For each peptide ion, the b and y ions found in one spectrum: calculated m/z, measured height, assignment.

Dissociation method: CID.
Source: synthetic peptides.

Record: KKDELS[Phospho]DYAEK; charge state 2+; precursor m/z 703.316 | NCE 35
257.20 <13%> b2
276.16 <7%> y2
307.68 <2%> b5^2+
313.15 <5%> y5^2+
347.19 <15%> y3
372.22 <20%> b3
391.18 <3%> b6^2+
396.64 <2%> y6^2+
453.19 <2%> y7^2+
501.27 <15%> b4
510.26 <100%> y4
530.22 <5%> b8^2+
575.22 <16%> y9^2+
614.35 <40%> b5
625.28 <24%> y5
630.26 <15%> b10^2+
639.27 <99%> y10^2+
781.35 <9%> b6
792.28 <16%> y6
896.38 <24%> b7
905.37 <6%> y7
1034.41 <7%> y8
1059.44 <6%> b8
1130.48 <11%> b9
1149.43 <18%> y9
1259.52 <17%> b10
1277.53 <7%> y10

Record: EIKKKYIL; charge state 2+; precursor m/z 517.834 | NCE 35
396.77 <33%> y6^2+
452.29 <100%> b7^2+
453.31 <100%> y7^2+
664.44 <33%> y5
903.57 <17%> b7

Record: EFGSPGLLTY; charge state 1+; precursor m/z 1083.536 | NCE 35
575.25 <1%> b6
663.37 <100%> y6
688.33 <13%> b7
750.40 <7%> y7
801.41 <27%> b8
807.42 <5%> y8
902.46 <23%> b9

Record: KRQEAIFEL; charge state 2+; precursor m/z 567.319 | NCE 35
261.14 <6%> y2
285.20 <3%> b2
363.72 <6%> b6^2+
408.21 <11%> y3
413.26 <2%> b3
437.25 <19%> b7^2+
501.77 <100%> b8^2+
521.30 <2%> y4
542.30 <10%> b4
592.33 <1%> y5
613.34 <14%> b5
726.43 <67%> b6
873.49 <34%> b7
1002.54 <4%> b8
1005.54 <3%> y8

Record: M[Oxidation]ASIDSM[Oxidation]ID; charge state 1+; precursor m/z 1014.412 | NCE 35
394.16 <5%> y3
419.20 <4%> b4
481.20 <3%> y4
534.22 <27%> b5
596.22 <12%> y5
621.25 <13%> b6
709.31 <19%> y6
768.29 <27%> b7
796.34 <28%> y7
881.37 <100%> b8

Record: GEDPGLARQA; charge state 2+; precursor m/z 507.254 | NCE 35
187.07 <11%> b2
218.11 <4%> y2
302.10 <20%> b3
356.71 <100%> y7^2+
374.21 <16%> y3
399.15 <6%> b4
414.22 <56%> y8^2+
445.25 <47%> y4
456.17 <8%> b5
462.73 <41%> b9^2+
558.34 <8%> y5
569.26 <30%> b6
615.36 <11%> y6
640.29 <21%> b7
712.41 <51%> y7
796.39 <9%> b8
827.44 <12%> y8

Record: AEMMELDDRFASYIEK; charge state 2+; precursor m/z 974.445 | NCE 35
276.16 <5%> y2
332.13 <6%> b3
389.24 <15%> y3
463.17 <3%> b4
507.27 <2%> y8^2+
546.23 <3%> b9^2+
552.30 <14%> y4
592.21 <4%> b5
622.30 <2%> y10^2+
639.33 <24%> y5
655.28 <13%> b11^2+
678.84 <4%> y11^2+
698.80 <6%> b12^2+
705.29 <13%> b6
710.37 <11%> y6
743.36 <2%> y12^2+
780.33 <9%> b13^2+
808.88 <19%> y13^2+
820.32 <17%> b7
857.44 <10%> y7
874.41 <100%> y14^2+
901.39 <8%> b15^2+
935.35 <32%> b8
938.93 <34%> y15^2+
1013.54 <56%> y8
1091.45 <13%> b9
1128.57 <74%> y9
1238.52 <7%> b10
1243.60 <25%> y10
1309.56 <38%> b11
1356.68 <31%> y11
1396.59 <26%> b12
1485.72 <7%> y12
1559.65 <50%> b13
1672.73 <54%> b14
1747.80 <3%> y14
1801.78 <29%> b15

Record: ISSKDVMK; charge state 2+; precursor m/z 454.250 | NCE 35
147.11 <18%> y1
201.12 <22%> b2
246.63 <1%> y4^2+
278.15 <7%> y2
288.16 <3%> b3
310.68 <2%> y5^2+
315.68 <2%> b6^2+
354.19 <22%> y6^2+
377.22 <58%> y3
381.20 <3%> b7^2+
397.71 <100%> y7^2+
416.25 <8%> b4
492.25 <15%> y4
531.28 <49%> b5
620.34 <11%> y5
630.35 <13%> b6
707.38 <92%> y6
761.39 <42%> b7
794.41 <58%> y7

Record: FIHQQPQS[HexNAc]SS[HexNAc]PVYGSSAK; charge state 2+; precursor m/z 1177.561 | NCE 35
392.21 <2%> y4
398.22 <16%> b3
449.24 <12%> y5
526.28 <25%> b4
612.30 <22%> y6
654.34 <100%> b5
711.37 <2%> y7
751.39 <2%> b6
808.42 <40%> y8
879.45 <15%> b7
1047.48 <10%> y16^2+
1098.53 <12%> y9
1104.51 <3%> b17^2+
1185.56 <3%> y10
1256.59 <2%> b9
1475.67 <4%> y11
1546.70 <2%> b10
1603.73 <1%> y12
1643.75 <4%> b11
1700.79 <32%> y13
1742.82 <2%> b12
1828.84 <7%> y14
1905.89 <3%> b13
1956.90 <2%> y15

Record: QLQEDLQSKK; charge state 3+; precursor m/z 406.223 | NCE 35
147.11 <2%> y1
242.15 <5%> b2
245.65 <5%> y4^2+
302.19 <100%> y5^2+
359.71 <25%> y6^2+
362.24 <18%> y3
424.23 <52%> y7^2+
488.26 <25%> y8^2+
490.30 <18%> y4
535.78 <12%> b9^2+
544.80 <2%> y9^2+
603.38 <2%> y5
614.28 <5%> b5

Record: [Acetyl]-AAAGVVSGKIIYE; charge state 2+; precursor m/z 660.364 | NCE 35
256.13 <2%> b3
311.12 <39%> y2
313.15 <4%> b4
392.22 <1%> b9^2+
412.22 <6%> b5
424.21 <4%> y3
448.76 <1%> b10^2+
504.29 <4%> y9^2+
505.31 <15%> b11^2+
511.29 <9%> b6
532.80 <1%> y10^2+
537.29 <3%> y4
568.32 <3%> y11^2+
586.84 <30%> b12^2+
598.32 <11%> b7
603.84 <8%> y12^2+
722.41 <14%> y6
783.44 <6%> b9
809.44 <5%> y7
896.52 <14%> b10
908.51 <6%> y8
1007.58 <3%> y9
1009.60 <100%> b11
1172.67 <5%> b12

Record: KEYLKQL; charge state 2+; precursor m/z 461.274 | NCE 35
258.14 <11%> b2
260.16 <19%> y2
331.70 <3%> b5^2+
388.26 <29%> y3
395.73 <32%> b6^2+
397.23 <6%> y6^2+
421.21 <7%> b3
501.34 <8%> y4
534.29 <33%> b4
662.39 <100%> b5
664.40 <39%> y5
790.45 <3%> b6
793.45 <56%> y6

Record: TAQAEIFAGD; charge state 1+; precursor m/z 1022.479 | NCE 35
372.19 <2%> b4
501.23 <6%> b5
522.26 <1%> y5
614.31 <23%> b6
651.30 <2%> y6
722.34 <4%> y7
761.38 <44%> b7
832.42 <100%> b8
889.44 <37%> b9
921.43 <1%> y9